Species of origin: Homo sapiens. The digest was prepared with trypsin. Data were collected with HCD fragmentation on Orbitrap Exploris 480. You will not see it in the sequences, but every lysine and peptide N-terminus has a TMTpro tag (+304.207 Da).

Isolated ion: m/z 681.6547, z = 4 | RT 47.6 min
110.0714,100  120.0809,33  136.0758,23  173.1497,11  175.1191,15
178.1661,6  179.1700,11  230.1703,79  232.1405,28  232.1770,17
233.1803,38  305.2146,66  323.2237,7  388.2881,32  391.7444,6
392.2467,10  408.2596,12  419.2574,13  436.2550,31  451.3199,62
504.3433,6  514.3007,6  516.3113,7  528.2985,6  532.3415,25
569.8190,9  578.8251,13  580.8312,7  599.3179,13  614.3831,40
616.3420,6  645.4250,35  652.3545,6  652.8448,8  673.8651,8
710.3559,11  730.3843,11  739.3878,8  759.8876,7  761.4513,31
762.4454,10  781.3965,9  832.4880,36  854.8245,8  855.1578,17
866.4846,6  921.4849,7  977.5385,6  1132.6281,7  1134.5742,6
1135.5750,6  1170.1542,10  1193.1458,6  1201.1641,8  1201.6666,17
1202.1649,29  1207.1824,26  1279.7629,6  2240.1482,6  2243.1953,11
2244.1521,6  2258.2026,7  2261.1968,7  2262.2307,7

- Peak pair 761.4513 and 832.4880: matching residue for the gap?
  It works out to 71.0367, which fits alanine (A) (residue mass 71.0371).

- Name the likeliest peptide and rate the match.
  MYKEEGLKAFYK - high

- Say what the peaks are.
  451.3199 is y1 | 614.3831 is y2 | 761.4513 is y3 | 832.4880 is y4 | 436.2550 is b1 | 599.3179 is b2 | 516.3113 is b3++ | 580.8312 is b4++ | 673.8651 is b6++ | 408.2596 is a1 | 120.0809 is Imm-F | 136.0758 is Imm-Y | 305.2146 is tag ion

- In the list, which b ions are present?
  b1, b2, b3, b4 and b6.

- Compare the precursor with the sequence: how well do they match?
  The computed m/z is 681.6541; the error is therefore +0.8 ppm.

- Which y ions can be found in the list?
  y1, y2, y3 and y4.

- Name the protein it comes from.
  Solute carrier family 25 member 3 (SLC25A3, Q00325), residues 207 to 218.